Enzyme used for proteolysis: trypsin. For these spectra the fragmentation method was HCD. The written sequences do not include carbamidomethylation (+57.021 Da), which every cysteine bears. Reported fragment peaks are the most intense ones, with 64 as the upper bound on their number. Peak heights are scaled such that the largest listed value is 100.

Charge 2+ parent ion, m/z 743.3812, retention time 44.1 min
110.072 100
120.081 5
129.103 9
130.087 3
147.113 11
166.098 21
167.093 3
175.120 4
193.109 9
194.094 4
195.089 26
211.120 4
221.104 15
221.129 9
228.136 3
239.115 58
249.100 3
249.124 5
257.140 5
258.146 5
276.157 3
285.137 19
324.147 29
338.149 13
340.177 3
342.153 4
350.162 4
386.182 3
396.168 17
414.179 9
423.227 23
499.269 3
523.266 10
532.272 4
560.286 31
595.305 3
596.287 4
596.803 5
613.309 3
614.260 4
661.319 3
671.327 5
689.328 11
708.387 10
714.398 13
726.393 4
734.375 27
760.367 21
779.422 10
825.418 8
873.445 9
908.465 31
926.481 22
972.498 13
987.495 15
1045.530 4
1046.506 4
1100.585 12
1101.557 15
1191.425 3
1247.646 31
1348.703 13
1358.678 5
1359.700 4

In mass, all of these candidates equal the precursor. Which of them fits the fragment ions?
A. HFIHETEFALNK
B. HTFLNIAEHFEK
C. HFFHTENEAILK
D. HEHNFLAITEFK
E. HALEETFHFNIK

Answer: B
Totals of matched b and y ions: 4 for A, 18 for B, 3 for C, 5 for D and 2 for E.

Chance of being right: 0.99
Annotated peaks: 110.072 immonium H, 120.081 immonium F, 129.103 y1-H2O, 130.087 y1-NH3, 147.113 y1, 211.120 a2, 221.104 b2-H2O, 221.129 internal-TF-CO, 228.136 internal-LN, 239.115 b2, 249.124 internal-TF, 257.140 internal-HF-CO, 258.146 y2-H2O, 276.157 y2, 285.137 internal-HF, 338.149 internal-AEH, 386.182 b3, 396.168 internal-EHF-H2O, 414.179 internal-EHF, 423.227 y3, 499.269 b4, 523.266 b9-H2O(2+), 532.272 b9(2+), 560.286 y4, 595.305 b5-H2O, 596.287 b5-NH3, 596.803 b10-H2O(2+), 613.309 b5, 661.319 b11-H2O(2+), 689.328 y5, 708.387 b6-H2O, 726.393 b6, 734.375 precursor-H2O(2+), 760.367 y6, 779.422 b7-H2O, 873.445 y7, 908.465 b8-H2O, 926.481 b8, 987.495 y8, 1045.530 b9-H2O, 1046.506 b9-NH3, 1100.585 y9, 1247.646 y10, 1348.703 y11